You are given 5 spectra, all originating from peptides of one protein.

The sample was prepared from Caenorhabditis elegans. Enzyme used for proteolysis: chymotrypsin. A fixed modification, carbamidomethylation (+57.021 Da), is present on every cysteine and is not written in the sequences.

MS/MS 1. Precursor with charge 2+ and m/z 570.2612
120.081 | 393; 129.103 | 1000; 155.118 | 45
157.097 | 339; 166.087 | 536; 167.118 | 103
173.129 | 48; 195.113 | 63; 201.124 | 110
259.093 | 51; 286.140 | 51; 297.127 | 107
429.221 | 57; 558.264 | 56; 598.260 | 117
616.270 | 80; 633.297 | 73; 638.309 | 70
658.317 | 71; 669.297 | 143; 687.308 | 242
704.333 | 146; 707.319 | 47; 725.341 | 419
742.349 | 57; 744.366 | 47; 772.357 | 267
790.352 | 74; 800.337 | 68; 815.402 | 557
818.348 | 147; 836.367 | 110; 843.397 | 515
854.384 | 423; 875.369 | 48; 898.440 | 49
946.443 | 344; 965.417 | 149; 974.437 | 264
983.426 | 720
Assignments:
166.087	y1
297.127	y2
638.309	y5
725.341	y6
854.384	y7
983.426	y8
157.097	b2
286.140	b3
658.317	b6
772.357	b7
843.397	b8
974.437	b9
836.367	y7-18
965.417	y8-18
129.103	a2
744.366	a7
815.402	a8
946.443	a9
259.093	internal-EE
429.221	internal-SRNA
120.081	Imm-F
Best match: GVEESRNAMF - almost certain, 99%

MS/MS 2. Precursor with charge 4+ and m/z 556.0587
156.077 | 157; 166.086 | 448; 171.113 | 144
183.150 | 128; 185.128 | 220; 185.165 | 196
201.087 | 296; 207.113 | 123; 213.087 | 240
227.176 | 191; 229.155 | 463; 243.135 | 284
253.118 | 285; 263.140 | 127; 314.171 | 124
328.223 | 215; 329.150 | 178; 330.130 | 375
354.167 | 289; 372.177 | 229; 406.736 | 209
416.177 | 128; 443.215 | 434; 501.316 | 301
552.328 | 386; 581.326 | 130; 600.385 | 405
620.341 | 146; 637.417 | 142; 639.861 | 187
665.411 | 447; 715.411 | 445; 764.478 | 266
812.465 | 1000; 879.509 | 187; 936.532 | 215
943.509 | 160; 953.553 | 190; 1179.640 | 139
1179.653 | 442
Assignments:
501.316	y4
600.385	y5
715.411	y6
812.465	y7
406.736	y7^2
943.509	y8
552.328	b5
665.411	b6
764.478	b7
879.509	b8
936.532	b9
1179.653	b11
639.861	b12^2
581.326	b11-18^2
637.417	a6
213.087	internal-PD
227.176	internal-IL
416.177	internal-DGKD
Best match: ANRPILVDGKDVMPDVNRVL - almost certain, 99%

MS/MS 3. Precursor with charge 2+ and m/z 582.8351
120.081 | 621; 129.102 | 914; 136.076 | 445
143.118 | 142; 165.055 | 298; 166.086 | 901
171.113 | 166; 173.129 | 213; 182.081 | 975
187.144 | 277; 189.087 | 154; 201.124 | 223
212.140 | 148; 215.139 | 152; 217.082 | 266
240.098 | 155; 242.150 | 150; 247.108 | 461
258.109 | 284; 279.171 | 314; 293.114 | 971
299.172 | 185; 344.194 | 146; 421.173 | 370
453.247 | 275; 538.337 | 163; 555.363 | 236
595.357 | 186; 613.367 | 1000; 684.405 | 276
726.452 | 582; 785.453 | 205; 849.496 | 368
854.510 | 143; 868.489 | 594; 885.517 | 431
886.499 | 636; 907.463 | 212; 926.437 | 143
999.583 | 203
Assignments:
166.086	y1
279.171	y2
555.363	b5
684.405	b6
785.453	b7
886.499	b8
999.583	b9
538.337	b5-17
868.489	b8-18
299.172	internal-LNA
120.081	Imm-F
Best match: KKLNAETTLF - almost certain, 99%

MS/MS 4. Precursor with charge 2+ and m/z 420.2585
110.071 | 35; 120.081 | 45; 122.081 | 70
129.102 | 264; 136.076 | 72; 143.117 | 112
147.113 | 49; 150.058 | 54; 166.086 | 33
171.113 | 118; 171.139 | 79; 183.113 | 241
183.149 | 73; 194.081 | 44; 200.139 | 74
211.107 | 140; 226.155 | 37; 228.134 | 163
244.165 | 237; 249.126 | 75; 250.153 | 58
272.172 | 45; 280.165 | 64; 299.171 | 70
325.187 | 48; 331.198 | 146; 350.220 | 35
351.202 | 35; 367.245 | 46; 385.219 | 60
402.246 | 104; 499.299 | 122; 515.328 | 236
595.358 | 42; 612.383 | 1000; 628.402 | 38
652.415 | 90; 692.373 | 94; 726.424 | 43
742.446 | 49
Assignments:
402.246	y4
515.328	y5
612.383	y6
726.424	y7
228.134	b2
325.187	b3
171.113	y2-18
385.219	y4-17
595.358	y6-17
211.107	b2-17
200.139	a2
367.245	internal-PIR
Best match: LNPIRGGL - almost certain, 99%

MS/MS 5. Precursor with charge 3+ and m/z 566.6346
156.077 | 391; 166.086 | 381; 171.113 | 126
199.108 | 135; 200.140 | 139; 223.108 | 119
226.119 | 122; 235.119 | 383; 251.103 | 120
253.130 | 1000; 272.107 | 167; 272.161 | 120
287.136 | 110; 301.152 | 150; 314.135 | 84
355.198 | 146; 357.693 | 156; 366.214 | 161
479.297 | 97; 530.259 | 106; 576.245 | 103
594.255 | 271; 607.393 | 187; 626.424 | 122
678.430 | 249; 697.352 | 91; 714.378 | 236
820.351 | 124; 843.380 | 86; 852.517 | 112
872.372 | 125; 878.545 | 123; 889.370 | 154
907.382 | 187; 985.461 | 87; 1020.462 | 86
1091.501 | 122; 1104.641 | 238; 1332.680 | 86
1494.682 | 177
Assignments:
156.077	y1
253.130	y2
366.214	y3
479.297	y4
607.393	y5
678.430	y6
878.545	y8
1104.641	y10
594.255	b6
820.351	b8
907.382	b9
1020.462	b10
1091.501	b11
1332.680	b13
235.119	y2-18
199.108	b2-17
530.259	b6-64
576.245	b6-18
843.380	b9-64
889.370	b9-18
714.378	b14-18^2
200.140	internal-AK
272.161	internal-SIA
314.135	internal-SPE
Best match: KSSGM(+15.99)SPESIAKILPH - almost certain, 99%

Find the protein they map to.
Glucose-6-phosphate isomerase (gpi-1, Q7K707).

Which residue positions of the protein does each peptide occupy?
GVEESRNAMF (110-119), ANRPILVDGKDVMPDVNRVL (141-160), KKLNAETTLF (230-239), LNPIRGGL (446-453), KSSGMSPESIAKILPH (483-498).

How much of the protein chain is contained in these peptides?
Coverage = 64/586 residues = 11%.